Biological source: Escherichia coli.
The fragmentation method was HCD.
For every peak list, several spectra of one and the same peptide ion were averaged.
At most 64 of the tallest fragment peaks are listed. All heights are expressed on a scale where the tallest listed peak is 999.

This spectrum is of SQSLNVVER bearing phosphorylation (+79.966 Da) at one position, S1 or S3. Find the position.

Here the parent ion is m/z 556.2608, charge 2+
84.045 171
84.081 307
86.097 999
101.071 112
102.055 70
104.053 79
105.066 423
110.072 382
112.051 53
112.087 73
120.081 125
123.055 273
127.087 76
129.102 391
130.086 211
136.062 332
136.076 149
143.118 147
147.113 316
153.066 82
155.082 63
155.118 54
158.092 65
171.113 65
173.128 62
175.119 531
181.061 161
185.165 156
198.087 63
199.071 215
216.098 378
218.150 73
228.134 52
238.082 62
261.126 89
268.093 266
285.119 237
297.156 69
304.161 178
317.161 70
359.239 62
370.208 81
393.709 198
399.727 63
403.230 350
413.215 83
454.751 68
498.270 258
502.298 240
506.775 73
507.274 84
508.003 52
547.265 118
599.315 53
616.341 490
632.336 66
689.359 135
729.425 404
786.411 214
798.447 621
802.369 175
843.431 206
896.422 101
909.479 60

SQS[Phospho]LNVVER, with S3 as the site. S3 accounts for b2 at 216.098 and y7 at 896.422, which S1 cannot do.

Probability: 99%
Marked peaks: 84.045 immonium E-18 | 86.097 immonium L/I | 101.071 immonium Q | 102.055 immonium E | 112.087 immonium R-17 | 158.092 y1-17 | 175.119 y1 | 198.087 b2-18 | 199.071 b2-17 | 216.098 b2 | 228.134 internal LN | 285.119 b3-98 | 304.161 y2 | 399.727 y7-98^2+ | 403.230 y3 | 502.298 y4 | 507.274 parent-98^2+ | 599.315 y5-17 | 616.341 y5 | 729.425 y6 | 798.447 y7-98 | 896.422 y7